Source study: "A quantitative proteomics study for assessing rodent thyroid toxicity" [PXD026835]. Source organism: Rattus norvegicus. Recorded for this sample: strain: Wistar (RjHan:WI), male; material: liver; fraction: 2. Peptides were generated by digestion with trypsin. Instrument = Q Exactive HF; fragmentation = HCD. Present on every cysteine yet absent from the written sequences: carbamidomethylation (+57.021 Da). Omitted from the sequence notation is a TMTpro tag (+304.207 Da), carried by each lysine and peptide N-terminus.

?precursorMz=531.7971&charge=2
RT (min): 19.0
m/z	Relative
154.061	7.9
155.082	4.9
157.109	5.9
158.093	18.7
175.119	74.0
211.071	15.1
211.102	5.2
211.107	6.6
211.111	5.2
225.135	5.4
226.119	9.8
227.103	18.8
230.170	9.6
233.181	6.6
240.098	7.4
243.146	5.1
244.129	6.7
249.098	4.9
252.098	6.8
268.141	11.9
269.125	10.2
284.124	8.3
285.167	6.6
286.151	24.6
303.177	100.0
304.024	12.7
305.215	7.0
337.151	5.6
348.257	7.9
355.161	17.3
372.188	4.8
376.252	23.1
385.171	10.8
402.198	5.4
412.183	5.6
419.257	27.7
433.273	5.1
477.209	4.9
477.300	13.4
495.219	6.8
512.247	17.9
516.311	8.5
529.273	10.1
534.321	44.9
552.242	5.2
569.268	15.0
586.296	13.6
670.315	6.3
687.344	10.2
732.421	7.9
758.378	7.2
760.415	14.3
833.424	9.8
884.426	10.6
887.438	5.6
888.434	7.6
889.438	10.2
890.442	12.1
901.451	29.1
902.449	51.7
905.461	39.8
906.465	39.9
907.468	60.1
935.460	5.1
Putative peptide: ATGPEQR
Conf.: confident
Also possible: none found
PTMs: only the fixed ones | Chemical formula: C38[13C]7H76N12[15N]2O15 | Calculated mass: 1061.5790 Da | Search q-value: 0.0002 | Protein's organism: Rattus norvegicus | Order not shown by the fragments: P4-E5
Fragment ions:
y1: 175.119
y2: 303.177
y4: 529.273
y5: 586.296
y6: 687.344
b1: 376.252
b2: 477.300
b3: 534.321
b5: 760.415
y1-H2O: 157.109
y1-NH3: 158.093
y2-H2O: 285.167
y2-NH3: 286.151
y4-NH3: 512.247
y5-NH3: 569.268
y6-NH3: 670.315
b3-H2O: 516.311
a1: 348.257
a5: 732.421
internal-GP: 155.082
internal-PE: 227.103
internal-GPE: 284.124
internal-PEQ-H2O: 337.151
internal-PEQ: 355.161
internal-TGPE: 385.171
internal-GPEQ: 412.183
whole tag: 305.215